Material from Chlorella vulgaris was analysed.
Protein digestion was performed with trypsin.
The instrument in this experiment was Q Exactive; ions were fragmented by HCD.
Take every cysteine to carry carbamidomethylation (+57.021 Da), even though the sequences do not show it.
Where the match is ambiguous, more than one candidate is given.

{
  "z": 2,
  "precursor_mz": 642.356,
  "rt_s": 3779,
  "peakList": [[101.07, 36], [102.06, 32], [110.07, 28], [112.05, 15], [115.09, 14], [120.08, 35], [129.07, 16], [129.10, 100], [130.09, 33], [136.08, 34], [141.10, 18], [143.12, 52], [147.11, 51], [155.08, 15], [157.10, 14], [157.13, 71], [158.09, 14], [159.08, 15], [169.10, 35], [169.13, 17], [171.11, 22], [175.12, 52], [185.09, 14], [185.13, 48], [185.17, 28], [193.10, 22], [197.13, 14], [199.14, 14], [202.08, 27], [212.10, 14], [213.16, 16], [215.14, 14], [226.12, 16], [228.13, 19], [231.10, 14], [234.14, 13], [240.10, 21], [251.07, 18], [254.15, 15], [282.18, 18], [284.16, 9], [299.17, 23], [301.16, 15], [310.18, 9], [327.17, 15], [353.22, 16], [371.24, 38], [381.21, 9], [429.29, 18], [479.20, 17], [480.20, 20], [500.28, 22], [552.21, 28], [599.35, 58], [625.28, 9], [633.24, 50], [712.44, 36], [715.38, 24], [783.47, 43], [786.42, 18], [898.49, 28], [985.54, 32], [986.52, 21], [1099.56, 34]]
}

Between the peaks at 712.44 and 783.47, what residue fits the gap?
The spacing comes out at 71.03. That corresponds to alanine (A), residue mass 71.04.

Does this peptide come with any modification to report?
No, none to report.

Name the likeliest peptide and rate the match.
ALNSDAIVEPVR, 90%

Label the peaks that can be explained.
157.13 = a2 | 599.35 = y5 | 175.12 = y1 | 185.13 = b2 | 783.47 = y7 | 371.24 = y3 | 712.44 = y6 | 1099.56 = y10 | 985.54 = y9 | 102.06 = imm. E | 898.49 = y8 | 299.17 = b3 | 500.28 = y4 | 158.09 = y1-NH3